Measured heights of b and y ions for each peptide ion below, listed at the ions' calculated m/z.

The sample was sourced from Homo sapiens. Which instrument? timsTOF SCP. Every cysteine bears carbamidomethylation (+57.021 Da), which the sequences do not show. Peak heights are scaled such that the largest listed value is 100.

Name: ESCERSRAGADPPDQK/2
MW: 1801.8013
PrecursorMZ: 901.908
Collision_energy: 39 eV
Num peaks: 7
275.171 38 y2
390.198 35 y3
487.251 31 y4
584.304 100 y5
699.331 34 y6
976.427 24 b8
1219.512 13 b11

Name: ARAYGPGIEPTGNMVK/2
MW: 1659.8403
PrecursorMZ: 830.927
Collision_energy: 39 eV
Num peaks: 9
377.222 60 y3
462.246 56 b4
673.342 36 b7
746.387 39 y7
786.426 58 b8
915.468 100 b9
1142.587 24 y11
1284.633 18 b13
1415.674 40 b14

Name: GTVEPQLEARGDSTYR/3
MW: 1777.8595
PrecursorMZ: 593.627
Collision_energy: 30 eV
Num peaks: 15
258.145 29 b3
387.187 26 b4
439.230 18 y3
463.228 23 y8++
484.240 42 b5
526.262 6 y4
527.749 31 y9++
541.285 26 b10++
584.291 28 y10++
641.289 11 y5
648.321 27 y11++
696.847 100 y12++
698.310 23 y6
761.368 33 y13++
810.902 8 y14++

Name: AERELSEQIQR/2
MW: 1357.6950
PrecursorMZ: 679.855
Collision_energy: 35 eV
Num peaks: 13
303.178 37 y2
357.188 79 b3
486.231 42 b4
544.320 47 y4
599.315 62 b5
673.363 87 y5
686.347 27 b6
760.395 100 y6
815.389 55 b7
873.479 56 y7
943.448 23 b8
1002.521 66 y8
1056.532 86 b9